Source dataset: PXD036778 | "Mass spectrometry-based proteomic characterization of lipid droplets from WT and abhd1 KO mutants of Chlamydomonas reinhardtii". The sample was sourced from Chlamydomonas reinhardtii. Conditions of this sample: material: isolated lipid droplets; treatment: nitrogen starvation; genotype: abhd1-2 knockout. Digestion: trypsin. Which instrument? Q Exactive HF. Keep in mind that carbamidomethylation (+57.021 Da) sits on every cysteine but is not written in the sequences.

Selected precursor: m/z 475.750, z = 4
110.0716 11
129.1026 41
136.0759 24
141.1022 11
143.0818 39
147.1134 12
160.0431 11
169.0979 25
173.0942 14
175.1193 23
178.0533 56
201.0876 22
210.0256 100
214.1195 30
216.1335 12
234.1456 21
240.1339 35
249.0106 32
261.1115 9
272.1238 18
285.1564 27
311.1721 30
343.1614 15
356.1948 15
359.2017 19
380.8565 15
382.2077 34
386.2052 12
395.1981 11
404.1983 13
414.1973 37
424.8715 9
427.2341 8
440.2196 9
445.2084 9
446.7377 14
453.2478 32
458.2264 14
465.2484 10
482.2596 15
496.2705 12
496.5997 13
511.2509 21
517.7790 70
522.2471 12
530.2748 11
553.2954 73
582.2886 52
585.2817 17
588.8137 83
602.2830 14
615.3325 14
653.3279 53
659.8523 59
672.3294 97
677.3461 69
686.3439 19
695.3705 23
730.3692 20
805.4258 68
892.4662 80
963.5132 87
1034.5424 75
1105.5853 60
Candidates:
#1 AAAEAPAAAAAAASKDEAKSK: firm
PTMs: none; Molecular formula: C79H134N24O30; Monoisotopic mass: 1898.9698 Da; Intensity explained: 66%; Backbone bonds with an ion: 15 of 20; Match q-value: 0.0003; Measured neutral mass: 1898.971 Da
Peak labels: y1-H2O (129.1026); AP-CO internal (141.1022); b2 (143.0818); y1 (147.1134); AP internal (169.0979); AE-CO internal (173.0942); AE internal (201.0876); b3 (214.1195); y2-H2O (216.1335); y2 (234.1456); APA internal (240.1339); AAE internal (272.1238); AAAA internal (285.1564); APAA internal (311.1721); b4 (343.1614); PAAAA internal (382.2077); a5 (386.2052); b5 (414.1973); y8++ (446.7377); PAAAAA internal (453.2478); y9++ (482.2596); y16+++ (496.2705); b6 (511.2509); y10++ (517.7790); y11++ (553.2954); b7 (582.2886); y12++ (588.8137); y13-H2O++ (615.3325); b8 (653.3279); y14++ (659.8523); y6 (677.3461); y15++ (695.3705); y8 (892.4662); y9 (963.5132); y10 (1034.5424); y11 (1105.5853)